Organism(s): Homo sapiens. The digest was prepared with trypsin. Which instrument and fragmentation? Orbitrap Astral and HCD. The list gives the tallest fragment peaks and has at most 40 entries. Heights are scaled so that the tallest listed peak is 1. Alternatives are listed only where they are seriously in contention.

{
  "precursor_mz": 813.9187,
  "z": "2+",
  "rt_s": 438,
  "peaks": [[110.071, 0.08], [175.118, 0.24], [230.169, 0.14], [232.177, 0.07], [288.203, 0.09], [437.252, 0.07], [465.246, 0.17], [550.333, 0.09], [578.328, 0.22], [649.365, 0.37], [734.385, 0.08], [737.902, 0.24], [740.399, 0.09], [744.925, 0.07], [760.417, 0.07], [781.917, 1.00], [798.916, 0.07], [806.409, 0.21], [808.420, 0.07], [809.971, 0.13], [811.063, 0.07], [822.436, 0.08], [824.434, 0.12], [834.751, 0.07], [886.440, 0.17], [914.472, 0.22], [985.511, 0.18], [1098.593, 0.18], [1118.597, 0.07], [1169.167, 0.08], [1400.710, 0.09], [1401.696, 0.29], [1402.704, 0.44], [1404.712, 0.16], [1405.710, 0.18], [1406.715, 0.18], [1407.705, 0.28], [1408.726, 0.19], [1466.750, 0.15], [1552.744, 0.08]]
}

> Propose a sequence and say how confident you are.
[TMTpro]-C[Carbamidomethyl]LAPM[Oxidation]MSEVIR, 0.95

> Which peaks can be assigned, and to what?
175.118 y1 | 288.203 y2 | 437.252 a1 | 465.246 b1 | 550.333 a2 | 578.328 b2 | 649.365 b3 | 734.385 y6 | 781.917 p-CH4SO²⁺ | 914.472 y8-CH4SO | 985.511 y9-CH4SO | 1098.593 y10-CH4SO

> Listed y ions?
y1, y2 and y6.